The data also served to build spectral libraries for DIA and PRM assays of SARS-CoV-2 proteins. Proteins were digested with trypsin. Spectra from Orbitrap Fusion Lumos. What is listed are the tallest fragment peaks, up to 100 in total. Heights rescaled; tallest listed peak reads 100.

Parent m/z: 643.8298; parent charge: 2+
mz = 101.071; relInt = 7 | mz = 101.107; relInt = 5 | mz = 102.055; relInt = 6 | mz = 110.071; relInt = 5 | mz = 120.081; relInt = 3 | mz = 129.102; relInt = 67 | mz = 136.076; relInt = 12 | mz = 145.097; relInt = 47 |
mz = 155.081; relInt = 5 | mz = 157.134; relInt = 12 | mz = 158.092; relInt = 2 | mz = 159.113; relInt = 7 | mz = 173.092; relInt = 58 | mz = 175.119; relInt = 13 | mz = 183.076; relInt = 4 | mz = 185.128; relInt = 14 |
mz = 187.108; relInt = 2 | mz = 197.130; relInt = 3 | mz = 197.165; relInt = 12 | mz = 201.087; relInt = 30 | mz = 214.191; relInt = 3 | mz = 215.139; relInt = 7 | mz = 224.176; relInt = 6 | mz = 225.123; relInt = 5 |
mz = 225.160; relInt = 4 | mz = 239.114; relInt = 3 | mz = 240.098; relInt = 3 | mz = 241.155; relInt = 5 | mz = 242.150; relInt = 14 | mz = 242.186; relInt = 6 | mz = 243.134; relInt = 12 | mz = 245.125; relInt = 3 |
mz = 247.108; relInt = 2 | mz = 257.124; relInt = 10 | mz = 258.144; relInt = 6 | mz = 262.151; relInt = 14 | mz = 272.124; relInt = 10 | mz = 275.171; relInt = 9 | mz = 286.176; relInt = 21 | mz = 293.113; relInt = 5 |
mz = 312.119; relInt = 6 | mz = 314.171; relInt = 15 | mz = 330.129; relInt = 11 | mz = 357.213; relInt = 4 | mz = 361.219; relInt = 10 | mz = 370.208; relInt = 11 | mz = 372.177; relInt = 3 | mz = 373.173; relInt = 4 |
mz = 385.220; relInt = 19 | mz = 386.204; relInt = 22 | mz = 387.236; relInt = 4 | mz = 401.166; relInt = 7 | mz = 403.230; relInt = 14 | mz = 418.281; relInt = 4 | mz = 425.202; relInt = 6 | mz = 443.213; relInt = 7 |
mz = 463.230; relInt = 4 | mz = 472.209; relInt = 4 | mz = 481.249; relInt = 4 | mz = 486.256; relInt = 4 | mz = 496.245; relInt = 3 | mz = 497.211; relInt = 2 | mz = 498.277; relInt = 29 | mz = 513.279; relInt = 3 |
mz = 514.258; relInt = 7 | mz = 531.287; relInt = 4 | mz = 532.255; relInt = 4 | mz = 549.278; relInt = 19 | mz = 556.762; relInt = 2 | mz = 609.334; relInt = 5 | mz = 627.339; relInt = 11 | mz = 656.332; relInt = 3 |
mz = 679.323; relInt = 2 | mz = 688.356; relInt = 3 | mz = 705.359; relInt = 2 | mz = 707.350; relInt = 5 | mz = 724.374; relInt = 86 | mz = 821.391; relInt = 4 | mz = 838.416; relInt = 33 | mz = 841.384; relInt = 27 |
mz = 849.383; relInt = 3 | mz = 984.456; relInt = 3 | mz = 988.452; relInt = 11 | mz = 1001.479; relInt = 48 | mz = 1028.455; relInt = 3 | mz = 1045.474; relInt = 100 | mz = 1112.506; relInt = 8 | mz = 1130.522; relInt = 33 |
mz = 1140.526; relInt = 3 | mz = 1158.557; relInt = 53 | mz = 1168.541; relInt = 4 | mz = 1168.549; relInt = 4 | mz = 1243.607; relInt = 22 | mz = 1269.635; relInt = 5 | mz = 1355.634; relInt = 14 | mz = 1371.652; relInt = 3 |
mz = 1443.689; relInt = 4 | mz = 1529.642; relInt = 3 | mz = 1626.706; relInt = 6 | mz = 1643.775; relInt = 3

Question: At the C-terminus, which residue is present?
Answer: Arginine, symbol R.

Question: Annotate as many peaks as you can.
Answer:
y1 175.119
y2 262.151
y4 549.278
y6 841.384
y7 988.452
y8 1045.474
y9 1158.557
b2 242.186
b5 609.334
y1-NH3 158.092
y2-NH3 245.125
y4-NH3 532.255
y8-NH3 1028.455
b2-H2O 224.176
b2-NH3 225.160
a1 101.107
a2 214.191
immonium E 102.055
immonium F 120.081
immonium Y 136.076

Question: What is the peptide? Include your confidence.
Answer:
  KLGFYEWTSR: 99%

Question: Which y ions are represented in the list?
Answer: y1, y2, y4, y6, y7, y8 and y9.

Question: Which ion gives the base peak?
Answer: m/z: 1045.474 | Ion: y8 | Description: the last 8 residues (GFYEWTSR), charge 1+

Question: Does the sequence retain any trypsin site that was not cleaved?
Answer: 1; cleavage was missed after K1.

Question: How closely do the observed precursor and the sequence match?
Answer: The m/z calculates to 643.8300, so the error is -0.4 ppm.